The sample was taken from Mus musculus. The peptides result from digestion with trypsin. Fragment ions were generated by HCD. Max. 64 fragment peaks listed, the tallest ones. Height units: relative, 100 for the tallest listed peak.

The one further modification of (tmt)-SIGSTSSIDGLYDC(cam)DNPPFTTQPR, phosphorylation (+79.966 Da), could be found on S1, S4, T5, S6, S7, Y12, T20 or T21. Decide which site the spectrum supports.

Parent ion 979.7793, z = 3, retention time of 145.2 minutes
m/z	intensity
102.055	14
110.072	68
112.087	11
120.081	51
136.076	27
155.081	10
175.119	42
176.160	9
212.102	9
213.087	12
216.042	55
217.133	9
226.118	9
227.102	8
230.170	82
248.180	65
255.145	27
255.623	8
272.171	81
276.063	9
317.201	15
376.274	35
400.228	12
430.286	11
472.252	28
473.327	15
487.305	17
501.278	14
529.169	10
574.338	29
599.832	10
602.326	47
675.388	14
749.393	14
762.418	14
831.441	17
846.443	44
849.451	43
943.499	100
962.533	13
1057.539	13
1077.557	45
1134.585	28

The observation of b7 at 849.451, b9 at 1077.557 and b10 at 1134.585 is consistent with Y12 and inconsistent with S7. The ion evidence from b7 at 849.451, b9 at 1077.557 and b10 at 1134.585 matches a modified Y12 and not a modification on S6. Ion(s) b7 at 849.451, b9 at 1077.557 and b10 at 1134.585: match for Y12, no match for T5. The site turns out to be Y12: (tmt)-SIGSTSSIDGLY(ph)DC(cam)DNPPFTTQPR.

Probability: 99%
Annotation: 175.119 = y1 +R | 272.171 = y2 +P | 400.228 = y3 +Q | 501.278 = y4 +T | 602.326 = y5 +T | 749.393 = y6 +F | 846.443 = y7 +P | 943.499 = y8 +P | 472.252 = y8^2 | 1057.539 = y9 +N | 317.201 = b1 +(tmt)-S | 430.286 = b2 +I | 487.305 = b3 +G | 574.338 = b4 +S | 675.388 = b5 +T | 762.418 = b6 +S | 849.451 = b7 +S | 962.533 = b8 +I | 1077.557 = b9 +D | 1134.585 = b10 +G | 255.145 = y2-17 | 831.441 = b7-18 | 212.102 = int NP | 226.118 = int QP | 276.063 = int DC(cam) | 529.169 = int DGLY(ph) | 112.087 = immonium R-17 | 120.081 = immonium F | 136.076 = immonium Y | 216.042 = immonium Y(ph) | 230.170 = tag ion